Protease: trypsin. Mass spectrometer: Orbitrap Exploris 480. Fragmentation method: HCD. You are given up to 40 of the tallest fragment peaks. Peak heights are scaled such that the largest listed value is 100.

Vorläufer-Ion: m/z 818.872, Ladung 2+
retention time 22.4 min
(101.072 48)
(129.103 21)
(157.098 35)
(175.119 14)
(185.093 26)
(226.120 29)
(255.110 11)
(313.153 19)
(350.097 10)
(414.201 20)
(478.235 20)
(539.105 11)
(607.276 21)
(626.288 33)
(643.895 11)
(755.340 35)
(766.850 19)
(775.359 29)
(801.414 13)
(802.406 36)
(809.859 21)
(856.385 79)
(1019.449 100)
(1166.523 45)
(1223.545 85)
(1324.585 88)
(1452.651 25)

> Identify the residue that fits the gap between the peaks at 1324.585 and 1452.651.
The difference is 128.066, which corresponds to glutamine (Q), residue mass 128.059.

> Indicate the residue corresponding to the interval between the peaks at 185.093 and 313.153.
Gap: 128.060 | Match: glutamine (Q) | Residue mass: 128.059

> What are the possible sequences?
SPQTGFYTESYSGGR
Match confidence: near certain

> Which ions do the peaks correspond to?
175.119 is y_1+, 626.288 is y_6+, 755.340 is y_7+, 856.385 is y_8+, 1019.449 is y_9+, 1166.523 is y_10+, 1223.545 is y_11+, 1324.585 is y_12+, 1452.651 is y_13+, 775.359 is y_14++, 185.093 is b_2+, 313.153 is b_3+, 414.201 is b_4+, 766.850 is y_14-NH3++, 157.098 is a_2+, 809.859 is precursor-H2O++, 226.120 is internal PQ, 101.072 is imm(Q)

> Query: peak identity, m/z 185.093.
The peak at m/z 185.093 is the ion b_2+, which here means the first 2 residues (SP), charge 1+.

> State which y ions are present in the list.
y1, y6, y7, y8, y9, y10, y11, y12, y13 and y14.